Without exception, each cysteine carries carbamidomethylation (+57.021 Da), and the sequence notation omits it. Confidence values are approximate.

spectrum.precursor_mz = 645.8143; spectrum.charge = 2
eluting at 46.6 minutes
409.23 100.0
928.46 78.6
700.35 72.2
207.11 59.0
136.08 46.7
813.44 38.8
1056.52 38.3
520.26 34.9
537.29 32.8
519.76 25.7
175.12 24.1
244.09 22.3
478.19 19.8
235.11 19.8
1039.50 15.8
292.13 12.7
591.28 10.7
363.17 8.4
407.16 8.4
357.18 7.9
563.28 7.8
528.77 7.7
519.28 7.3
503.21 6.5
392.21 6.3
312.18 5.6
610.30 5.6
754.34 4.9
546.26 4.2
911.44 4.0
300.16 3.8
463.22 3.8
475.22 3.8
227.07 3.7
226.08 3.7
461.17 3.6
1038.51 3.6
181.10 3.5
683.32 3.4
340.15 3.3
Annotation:
y1 175.12
y2 312.18
y3 409.23
y4 537.29
y5 700.35
y6 813.44
y7 928.46
y8 1056.52
y8 2+ 528.77
y9 2+ 610.30
b2 235.11
b3 363.17
b4 478.19
b5 591.28
b6 754.34
y3-NH3 392.21
y4-H2O 519.28
y5-NH3 683.32
y7-NH3 911.44
y8-H2O 1038.51
y8-NH3 1039.50
y8-H2O 2+ 519.76
b4-NH3 461.17
a2 207.11
a5 563.28
internal QD 244.09
internal YQ 292.13
internal QDL 357.18
internal YQD 407.16
imm Y 136.08
Peptide candidates:
  AYQDLYQPHR | 0.99
Modifications: none
Precursor mass error: -1.0 ppm
Bond coverage: 9 of 9
Observed mass: 1289.614 Da
Order not fixed by the main ion series: none

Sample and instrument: The specimen is from Homo sapiens. How were the ions fragmented? By HCD.